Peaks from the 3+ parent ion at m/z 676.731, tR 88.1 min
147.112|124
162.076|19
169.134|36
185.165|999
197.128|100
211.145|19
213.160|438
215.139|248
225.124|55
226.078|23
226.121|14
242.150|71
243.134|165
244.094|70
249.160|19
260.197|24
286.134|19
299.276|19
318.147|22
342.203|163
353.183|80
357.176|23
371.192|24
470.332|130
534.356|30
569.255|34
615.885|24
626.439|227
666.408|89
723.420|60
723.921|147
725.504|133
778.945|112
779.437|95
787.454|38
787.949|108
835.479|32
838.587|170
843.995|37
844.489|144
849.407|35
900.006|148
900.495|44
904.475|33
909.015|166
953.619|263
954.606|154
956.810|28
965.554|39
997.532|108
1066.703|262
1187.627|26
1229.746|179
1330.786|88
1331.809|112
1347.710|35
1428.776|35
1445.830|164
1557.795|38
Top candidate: VIELQDTYLDLVRPLIK
ID confidence: 0.99
PTMs: none | Elemental formula: C94H158N22O27 | Monoisotopic mass: 2027.1667 Da | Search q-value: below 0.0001 | Stretches of unproven order: V1-I2, P14-L15
Marked peaks: 185.165 = a2 | 213.160 = b2 | 953.619 = y8 | 1066.703 = y9 | 215.139 = int IE-CO | 626.439 = y5 | 1229.746 = y10 | 838.587 = y7 | 243.134 = int IE | 1445.830 = y12 | 342.203 = b3 | 900.006 = y15-NH3++ | 725.504 = y6 | 470.332 = y4 | 147.112 = y1 | 778.945 = y13-NH3++ | 1330.786 = y11 | 353.183 = int ELQ-H2O | 242.150 = int LQ | 244.094 = int QD | 723.420 = y12++ | 225.124 = int IE-H2O | 787.454 = y13++ | 843.995 = y14++ | 835.479 = y14-NH3++ | 260.197 = y2 | 371.192 = int ELQ | 357.176 = int LQD | 211.145 = int PL

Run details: The sample was taken from Sordaria macrospora. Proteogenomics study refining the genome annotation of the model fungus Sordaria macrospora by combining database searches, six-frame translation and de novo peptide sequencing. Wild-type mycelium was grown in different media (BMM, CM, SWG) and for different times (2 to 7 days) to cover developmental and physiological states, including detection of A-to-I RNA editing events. Sample conditions: strain: R19027 (wild type); genotype: wild type; genome: PRJNA391581; material: mycelium; time: 7 days; medium: BMM liquid medium; method: trypsin digestion, pH 8. Enzymatic digestion was performed using trypsin.